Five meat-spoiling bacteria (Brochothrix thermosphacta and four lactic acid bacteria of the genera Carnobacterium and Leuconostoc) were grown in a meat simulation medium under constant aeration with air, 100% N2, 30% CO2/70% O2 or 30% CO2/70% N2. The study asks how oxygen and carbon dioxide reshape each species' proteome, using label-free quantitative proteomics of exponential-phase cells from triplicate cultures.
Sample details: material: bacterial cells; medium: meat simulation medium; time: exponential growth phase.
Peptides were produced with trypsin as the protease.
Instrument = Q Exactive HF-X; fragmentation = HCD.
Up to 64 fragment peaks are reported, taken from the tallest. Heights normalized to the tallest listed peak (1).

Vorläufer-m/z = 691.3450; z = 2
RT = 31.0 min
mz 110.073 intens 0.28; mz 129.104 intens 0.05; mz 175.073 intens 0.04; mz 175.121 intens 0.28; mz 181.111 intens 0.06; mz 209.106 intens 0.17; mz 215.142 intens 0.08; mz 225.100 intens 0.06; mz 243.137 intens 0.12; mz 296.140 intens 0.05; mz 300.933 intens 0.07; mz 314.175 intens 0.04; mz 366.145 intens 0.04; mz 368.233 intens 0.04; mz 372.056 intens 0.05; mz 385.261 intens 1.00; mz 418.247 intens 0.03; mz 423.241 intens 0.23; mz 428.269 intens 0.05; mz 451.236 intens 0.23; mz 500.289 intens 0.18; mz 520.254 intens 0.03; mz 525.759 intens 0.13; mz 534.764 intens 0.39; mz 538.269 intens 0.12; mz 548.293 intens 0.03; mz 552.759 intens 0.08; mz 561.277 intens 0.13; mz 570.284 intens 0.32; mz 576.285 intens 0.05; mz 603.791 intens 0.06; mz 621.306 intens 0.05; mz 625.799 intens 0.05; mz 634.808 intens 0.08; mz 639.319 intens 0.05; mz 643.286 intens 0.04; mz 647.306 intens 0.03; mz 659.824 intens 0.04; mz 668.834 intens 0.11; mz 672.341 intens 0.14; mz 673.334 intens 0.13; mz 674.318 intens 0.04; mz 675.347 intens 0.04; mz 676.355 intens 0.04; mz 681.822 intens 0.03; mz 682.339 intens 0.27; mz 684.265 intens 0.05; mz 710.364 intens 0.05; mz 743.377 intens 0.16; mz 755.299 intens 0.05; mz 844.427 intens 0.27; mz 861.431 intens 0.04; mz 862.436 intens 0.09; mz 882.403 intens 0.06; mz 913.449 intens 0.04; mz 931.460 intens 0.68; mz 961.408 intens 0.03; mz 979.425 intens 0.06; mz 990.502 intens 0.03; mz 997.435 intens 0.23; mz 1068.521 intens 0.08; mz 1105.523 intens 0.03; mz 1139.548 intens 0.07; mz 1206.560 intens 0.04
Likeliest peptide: LEAHSTAGDDPLR, probability 99%
Molecular formula: C57H92N18O22 | Theoretical neutral mass: 1380.6634 Da | Precursor error: +8.7 ppm | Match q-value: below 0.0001 | Neutral mass: 1380.675 Da
Ion assignments: 175.121 y1; 385.261 y3; 500.289 y4; 672.341 y6; 743.377 y7; 844.427 y8; 931.460 y9; 1068.521 y10; 534.764 y10^2; 570.284 y11^2; 634.808 y12^2; 243.137 b2; 314.175 b3; 451.236 b4; 538.269 b5; 639.319 b6; 882.403 b9; 997.435 b10; 368.233 y3-17; 913.449 y9-18; 525.759 y10-18^2; 561.277 y11-18^2; 625.799 y12-18^2; 520.254 b5-18; 621.306 b6-18; 979.425 b10-18; 215.142 a2; 423.241 a4; 682.339 precursor-18^2; 181.111 AH-28 internal; 209.106 AH internal; 225.100 HS internal; 296.140 AHS internal; 110.073 immonium H